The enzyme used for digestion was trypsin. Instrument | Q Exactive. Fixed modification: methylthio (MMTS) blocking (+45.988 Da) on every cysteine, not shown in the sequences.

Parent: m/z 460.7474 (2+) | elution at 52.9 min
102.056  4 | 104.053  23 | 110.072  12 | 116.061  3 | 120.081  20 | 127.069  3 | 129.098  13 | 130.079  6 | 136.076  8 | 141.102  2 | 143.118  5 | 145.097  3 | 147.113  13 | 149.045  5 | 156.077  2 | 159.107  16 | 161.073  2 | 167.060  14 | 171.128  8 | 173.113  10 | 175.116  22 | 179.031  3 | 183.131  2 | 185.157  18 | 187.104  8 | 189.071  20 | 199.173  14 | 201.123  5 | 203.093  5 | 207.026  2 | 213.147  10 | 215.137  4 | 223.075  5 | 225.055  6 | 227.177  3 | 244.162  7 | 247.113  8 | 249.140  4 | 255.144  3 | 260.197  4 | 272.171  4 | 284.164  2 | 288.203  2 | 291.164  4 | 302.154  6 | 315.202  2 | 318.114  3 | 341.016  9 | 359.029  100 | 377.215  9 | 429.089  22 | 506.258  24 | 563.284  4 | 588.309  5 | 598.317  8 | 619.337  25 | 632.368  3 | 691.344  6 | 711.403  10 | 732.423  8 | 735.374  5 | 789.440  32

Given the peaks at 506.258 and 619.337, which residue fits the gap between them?
Peak-to-peak difference 113.079; matches leucine or isoleucine (L/I), residue mass 113.084.

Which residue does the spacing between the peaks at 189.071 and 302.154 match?
The spacing of 113.083 matches leucine or isoleucine (L/I), whose residue mass is 113.084.

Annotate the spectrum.
  175.116 y1 +R
  377.215 y3 +TT
  506.258 y4 +E
  619.337 y5 +I
  732.423 y6 +L
  789.440 y7 +G
  189.071 b2 +MG
  302.154 b3 +L
  161.073 a2
  102.056 immonium E
  104.053 immonium M

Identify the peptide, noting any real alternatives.
MGLIETTR, confident, 99%

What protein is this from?
Enoyl-CoA hydratase domain containing 2 (ECHDC2, F1NSS6), residues 152 to 159.

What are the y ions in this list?
y1, y3, y4, y5, y6 and y7.

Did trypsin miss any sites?
It has none.